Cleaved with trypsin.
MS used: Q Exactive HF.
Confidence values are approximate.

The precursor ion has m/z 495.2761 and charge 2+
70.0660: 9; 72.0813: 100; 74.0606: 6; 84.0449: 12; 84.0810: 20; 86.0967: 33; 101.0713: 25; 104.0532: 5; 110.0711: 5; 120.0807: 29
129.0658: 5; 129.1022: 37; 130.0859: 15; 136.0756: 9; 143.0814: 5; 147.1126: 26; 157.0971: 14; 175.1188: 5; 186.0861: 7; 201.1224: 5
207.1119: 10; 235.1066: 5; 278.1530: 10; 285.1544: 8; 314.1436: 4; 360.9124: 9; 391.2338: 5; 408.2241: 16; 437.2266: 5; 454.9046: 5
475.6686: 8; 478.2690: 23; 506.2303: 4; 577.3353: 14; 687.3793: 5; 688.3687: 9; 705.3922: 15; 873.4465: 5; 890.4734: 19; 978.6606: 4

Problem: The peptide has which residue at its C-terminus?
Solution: Lysine, symbol K.

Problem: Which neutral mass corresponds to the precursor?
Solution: Using (m/z − 1.00728) × 2, the mass is 988.538 Da.

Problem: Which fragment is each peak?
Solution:
72.08  imm. V
84.04  imm. Q-NH3
84.08  imm. K-NH3
86.10  imm. L/I
101.07  imm. Q
104.05  imm. M
129.10  a2
130.09  y1-NH3
147.11  y1
157.10  b2
186.09  GQ internal
201.12  SL internal
278.15  y2
285.15  b3
314.14  GQQ internal
391.23  y3
408.22  y7-H2O^2+
437.23  y8-NH3^2+
478.27  y4
577.34  y5
687.38  y6-H2O
688.37  y6-NH3
705.39  y6
873.45  y8-NH3
890.47  y8

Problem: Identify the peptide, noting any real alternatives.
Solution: VGQQVSLMK
Confidence: 99%

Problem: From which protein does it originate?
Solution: Large ribosomal subunit assembly factor BipA (bipA, A0ABM5LW21), residues 235 to 243.